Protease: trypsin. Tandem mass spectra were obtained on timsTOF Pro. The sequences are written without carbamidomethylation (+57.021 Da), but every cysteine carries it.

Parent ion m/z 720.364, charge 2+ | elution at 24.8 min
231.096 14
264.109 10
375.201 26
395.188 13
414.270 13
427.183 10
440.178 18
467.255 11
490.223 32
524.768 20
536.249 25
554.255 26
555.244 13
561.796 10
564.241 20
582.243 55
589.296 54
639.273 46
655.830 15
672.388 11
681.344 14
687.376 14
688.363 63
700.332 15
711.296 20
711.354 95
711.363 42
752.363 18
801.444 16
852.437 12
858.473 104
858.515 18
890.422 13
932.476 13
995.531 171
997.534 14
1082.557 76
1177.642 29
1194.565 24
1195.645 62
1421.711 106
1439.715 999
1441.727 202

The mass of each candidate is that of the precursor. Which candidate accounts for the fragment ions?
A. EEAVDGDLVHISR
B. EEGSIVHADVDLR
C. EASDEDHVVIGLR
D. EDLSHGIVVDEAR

D, that is, EDLSHGIVVDEAR. Compare the matched b and y ions: 1 for A, 3 for B, 1 for C and 14 for D.

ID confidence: 0.99
Ion assignments:
375.20 y3
427.18 b4-H2O
490.22 y4
554.26 a5
564.24 b5-H2O
582.24 b5
589.30 y5
639.27 b6
655.83 y12²⁺
688.36 y6
711.35 parent-H2O²⁺
752.36 b7
801.44 y7
858.47 y8
932.48 b9-H2O
995.53 y9
1082.56 y10
1177.64 y11-H2O
1194.57 b11
1195.65 y11
1439.72 parent